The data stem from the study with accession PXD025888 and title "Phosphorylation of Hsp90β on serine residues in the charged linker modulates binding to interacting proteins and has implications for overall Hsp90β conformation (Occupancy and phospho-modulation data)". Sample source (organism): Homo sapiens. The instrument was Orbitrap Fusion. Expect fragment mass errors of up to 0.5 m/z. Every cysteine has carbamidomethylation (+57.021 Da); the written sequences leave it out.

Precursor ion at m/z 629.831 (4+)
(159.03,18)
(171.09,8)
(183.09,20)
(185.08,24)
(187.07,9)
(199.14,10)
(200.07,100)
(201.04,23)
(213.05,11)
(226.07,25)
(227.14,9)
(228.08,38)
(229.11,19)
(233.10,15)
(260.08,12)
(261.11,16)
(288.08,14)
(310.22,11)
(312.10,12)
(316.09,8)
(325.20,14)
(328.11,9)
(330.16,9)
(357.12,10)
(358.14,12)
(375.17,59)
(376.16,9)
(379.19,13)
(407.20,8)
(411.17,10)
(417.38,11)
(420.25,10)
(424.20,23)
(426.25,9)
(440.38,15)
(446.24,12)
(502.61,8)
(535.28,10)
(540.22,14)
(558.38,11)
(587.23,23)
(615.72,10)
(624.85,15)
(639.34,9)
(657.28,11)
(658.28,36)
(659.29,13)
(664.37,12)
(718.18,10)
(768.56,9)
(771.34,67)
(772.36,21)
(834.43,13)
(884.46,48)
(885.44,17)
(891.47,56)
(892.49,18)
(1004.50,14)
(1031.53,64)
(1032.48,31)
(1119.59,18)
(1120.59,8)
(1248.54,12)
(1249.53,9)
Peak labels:
  185.08 y1
  420.25 y3
  535.28 y4
  664.37 y5
  834.43 y7
  891.47 y8
  446.24 y8(2+)
  1004.50 y9
  502.61 y9(2+)
  1119.59 y10
  1248.54 y11
  624.85 y11(2+)
  718.18 y12(2+)
  768.56 y13(2+)
  330.16 b3
  558.38 b5
  657.28 b6
  213.05 b2-H2O
  312.10 b3-H2O
  639.34 b6-H2O
  411.17 b4-H2O or y11-H2O(3+)
  159.03 imm(W)
  892.49 y8 M+1
  1120.59 y10 M+1
  1249.53 y11 M+1
Likeliest peptide: ETVVEVPQVTWEDIGGLEDVK(+8.01)R(+10.01)
Posterior probability: 0.99
PTMs: a heavy SILAC label on K21 and a heavy SILAC label on R22
Explained intensity: 28%
Bonds covered: 14 of 21
Source protein: Transitional endoplasmic reticulum ATPase (VCP, P55072)
Location: 466-487
Taxon: Homo sapiens
Measured neutral mass: 2515.295 Da